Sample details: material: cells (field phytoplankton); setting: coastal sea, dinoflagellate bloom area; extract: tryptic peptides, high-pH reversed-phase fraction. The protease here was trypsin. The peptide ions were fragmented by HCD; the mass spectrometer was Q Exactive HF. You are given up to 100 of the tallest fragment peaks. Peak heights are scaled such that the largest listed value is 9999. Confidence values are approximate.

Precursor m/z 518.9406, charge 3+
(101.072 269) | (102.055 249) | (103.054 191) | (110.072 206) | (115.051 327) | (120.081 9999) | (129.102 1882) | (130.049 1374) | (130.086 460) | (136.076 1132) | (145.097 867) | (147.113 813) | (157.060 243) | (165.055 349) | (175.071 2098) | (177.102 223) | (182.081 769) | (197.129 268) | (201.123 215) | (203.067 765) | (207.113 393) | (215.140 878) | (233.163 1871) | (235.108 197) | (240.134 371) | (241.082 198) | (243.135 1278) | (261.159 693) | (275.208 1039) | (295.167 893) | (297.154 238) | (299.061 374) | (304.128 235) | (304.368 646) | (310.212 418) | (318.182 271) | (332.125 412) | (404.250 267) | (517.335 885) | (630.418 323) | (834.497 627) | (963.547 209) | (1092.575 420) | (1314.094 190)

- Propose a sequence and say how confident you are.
  DSFLEEGFILEKK
Confidence in the match: very strong, 99%

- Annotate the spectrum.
  imm F 120.081
a2 175.071
y1-18 129.102
internal FL-28 233.163
internal LE 243.135
y2 275.208
y4 517.335
internal LE-28 215.140
y1 147.113
b2 203.067
internal FL 261.159
y7 834.497
y1-17 130.086
y9 1092.575
b3-18 332.125
internal SF-28 207.113
y5 630.418
internal GFI 318.182
y3 404.250
imm E 102.055
y8 963.547
internal SF 235.108

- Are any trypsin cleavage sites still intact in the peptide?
  The count is 1, after K12.

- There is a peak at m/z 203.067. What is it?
  What appears at m/z 203.067 is b2, namely the first 2 residues (DS), charge 1+.

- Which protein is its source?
  CCT-beta (PCOR1329_LOCUS18921, A0ABN9RBZ9, Prorocentrum cordatum), residues 214 to 226 (not unique: other genes encoding it, 3).

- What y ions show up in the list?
  y1, y2, y3, y4, y5, y7, y8 and y9.